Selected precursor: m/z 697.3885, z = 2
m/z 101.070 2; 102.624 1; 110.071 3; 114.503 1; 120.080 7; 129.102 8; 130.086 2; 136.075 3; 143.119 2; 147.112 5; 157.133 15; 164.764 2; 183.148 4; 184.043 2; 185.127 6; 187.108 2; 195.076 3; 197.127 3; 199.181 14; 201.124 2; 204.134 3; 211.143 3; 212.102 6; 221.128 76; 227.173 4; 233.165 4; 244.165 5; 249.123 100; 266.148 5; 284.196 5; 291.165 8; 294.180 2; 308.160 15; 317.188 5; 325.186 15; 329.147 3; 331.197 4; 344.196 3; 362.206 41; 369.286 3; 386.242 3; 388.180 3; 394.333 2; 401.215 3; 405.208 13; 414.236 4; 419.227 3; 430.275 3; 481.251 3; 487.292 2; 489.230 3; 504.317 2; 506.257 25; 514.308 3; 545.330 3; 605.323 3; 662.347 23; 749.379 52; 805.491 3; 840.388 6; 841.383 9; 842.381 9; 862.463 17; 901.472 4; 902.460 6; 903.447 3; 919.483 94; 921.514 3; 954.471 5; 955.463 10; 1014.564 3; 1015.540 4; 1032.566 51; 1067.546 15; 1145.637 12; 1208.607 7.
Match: TFIIGISGVTNSGK (confident, 99%)
Elemental formula: C62H104N16O20; Precursor mass error: +0.8 ppm
Peak annotations: 147.112 (y1+), 204.134 (y2+), 291.165 (y3+), 405.208 (y4+), 506.257 (y5+), 605.323 (y6+), 662.347 (y7+), 749.379 (y8+), 862.463 (y9+), 919.483 (y10+), 1032.566 (y11+), 249.123 (b2+), 362.206 (b3+), 129.102 (y1-H2O+), 130.086 (y1-NH3+), 187.108 (y2-NH3+), 388.180 (y4-NH3+), 489.230 (y5-NH3+), 901.472 (y10-H2O+), 902.460 (y10-NH3+), 1014.564 (y11-H2O+), 1015.540 (y11-NH3+), 344.196 (b3-H2O+), 221.128 (a2+), 199.181 (int II-CO), 201.124 (int IS), 227.173 (int II), 284.196 (int IIG), 120.080 (Imm-F)

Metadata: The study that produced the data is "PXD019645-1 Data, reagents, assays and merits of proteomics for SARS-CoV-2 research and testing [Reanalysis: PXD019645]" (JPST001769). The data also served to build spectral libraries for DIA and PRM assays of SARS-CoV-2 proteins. The sample was digested using trypsin. Instrument | Orbitrap Fusion Lumos.